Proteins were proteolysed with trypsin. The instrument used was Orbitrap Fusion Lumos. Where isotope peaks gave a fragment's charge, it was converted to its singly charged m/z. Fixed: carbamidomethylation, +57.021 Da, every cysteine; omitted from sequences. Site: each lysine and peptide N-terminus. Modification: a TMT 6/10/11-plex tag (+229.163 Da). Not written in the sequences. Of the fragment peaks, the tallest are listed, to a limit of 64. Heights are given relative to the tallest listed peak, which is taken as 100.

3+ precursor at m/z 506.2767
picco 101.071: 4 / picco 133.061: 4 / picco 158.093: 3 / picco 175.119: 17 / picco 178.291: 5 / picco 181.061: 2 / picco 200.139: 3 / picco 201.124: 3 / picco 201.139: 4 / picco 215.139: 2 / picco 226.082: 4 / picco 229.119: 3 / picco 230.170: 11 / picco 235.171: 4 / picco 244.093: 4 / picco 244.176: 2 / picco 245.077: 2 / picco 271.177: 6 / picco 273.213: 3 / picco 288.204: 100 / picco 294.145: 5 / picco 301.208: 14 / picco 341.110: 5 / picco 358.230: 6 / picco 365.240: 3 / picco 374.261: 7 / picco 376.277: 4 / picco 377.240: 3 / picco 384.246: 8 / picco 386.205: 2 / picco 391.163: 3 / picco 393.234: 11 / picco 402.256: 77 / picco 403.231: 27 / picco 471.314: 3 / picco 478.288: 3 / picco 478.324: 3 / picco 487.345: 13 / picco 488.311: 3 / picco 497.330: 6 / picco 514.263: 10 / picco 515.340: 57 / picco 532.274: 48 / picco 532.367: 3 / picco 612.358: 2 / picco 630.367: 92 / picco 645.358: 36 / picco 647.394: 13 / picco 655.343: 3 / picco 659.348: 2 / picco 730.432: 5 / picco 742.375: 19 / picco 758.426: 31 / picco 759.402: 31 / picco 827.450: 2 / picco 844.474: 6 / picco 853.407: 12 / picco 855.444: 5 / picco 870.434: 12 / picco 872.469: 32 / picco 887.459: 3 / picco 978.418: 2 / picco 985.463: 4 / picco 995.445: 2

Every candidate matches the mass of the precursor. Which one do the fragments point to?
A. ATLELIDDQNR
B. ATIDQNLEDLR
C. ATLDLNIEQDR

ATIDQNLEDLR, labeled B. For the b and y ions, the match counts are 4 for A, 13 for B and 6 for C.

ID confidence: 99%
Identified fragments: [(288.20, "y2"), (630.37, "b4"), (402.26, "b2"), (515.34, "b3"), (532.27, "y4"), (645.36, "y5"), (872.47, "b6"), (759.40, "y6"), (758.43, "b5"), (403.23, "y3"), (742.38, "y6-NH3"), (175.12, "y1"), (301.21, "b1"), (487.35, "a3"), (870.43, "y7-NH3"), (230.17, "intact tag"), (514.26, "y4-H2O"), (384.25, "b2-H2O"), (374.26, "a2"), (844.47, "a6"), (497.33, "b3-H2O"), (271.18, "y2-NH3"), (730.43, "a5"), (855.44, "b6-NH3"), (101.07, "imm(Q)"), (244.09, "internal DQ"), (985.46, "y8-NH3"), (158.09, "y1-NH3"), (229.12, "internal ID"), (201.12, "internal ID-CO"), (273.21, "a1"), (887.46, "y7"), (386.21, "y3-NH3"), (245.08, "internal ED"), (215.14, "internal TI"), (612.36, "b4-H2O")]